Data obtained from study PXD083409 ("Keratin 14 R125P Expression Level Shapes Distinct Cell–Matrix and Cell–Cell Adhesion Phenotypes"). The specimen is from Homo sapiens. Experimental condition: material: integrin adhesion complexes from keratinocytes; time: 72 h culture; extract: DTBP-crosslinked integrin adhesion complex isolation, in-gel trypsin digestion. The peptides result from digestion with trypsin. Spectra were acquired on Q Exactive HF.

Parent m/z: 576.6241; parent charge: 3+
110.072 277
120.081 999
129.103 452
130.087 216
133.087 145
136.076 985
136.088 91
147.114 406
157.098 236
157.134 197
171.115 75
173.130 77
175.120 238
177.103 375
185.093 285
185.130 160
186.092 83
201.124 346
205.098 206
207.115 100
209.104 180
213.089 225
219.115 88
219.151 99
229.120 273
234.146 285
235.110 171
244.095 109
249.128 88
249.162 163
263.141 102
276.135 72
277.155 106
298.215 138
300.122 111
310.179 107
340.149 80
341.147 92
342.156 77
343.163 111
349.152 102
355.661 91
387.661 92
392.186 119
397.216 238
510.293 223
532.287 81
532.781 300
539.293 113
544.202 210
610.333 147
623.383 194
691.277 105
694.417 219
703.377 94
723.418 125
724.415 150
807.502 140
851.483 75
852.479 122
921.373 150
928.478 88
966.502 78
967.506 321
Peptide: AHMGM[Oxidation]FTELAILYSK
Posterior probability: 75%
Next best: AHM[Oxidation]GMFTELAILYSK (20%)
The fragments leave the site open.
Observed mass: 1726.850 Da
Peak identities (best match):
imm(H) 110.072
imm(F) 120.081
y1-H2O 129.103
y1-NH3 130.087
imm(Y) 136.076
y1 147.114
LA-CO internal 157.134
LA internal 185.130
b2 209.104
y2 234.146
LY-CO internal 249.162
LY internal 277.155
LAI internal 298.215
b3 340.149
b7-H2O²⁺ 387.661
y3 397.216
y4 510.293
b5 544.202
y5 623.383
b6 691.277
y6 694.417
y7 807.502
b8 921.373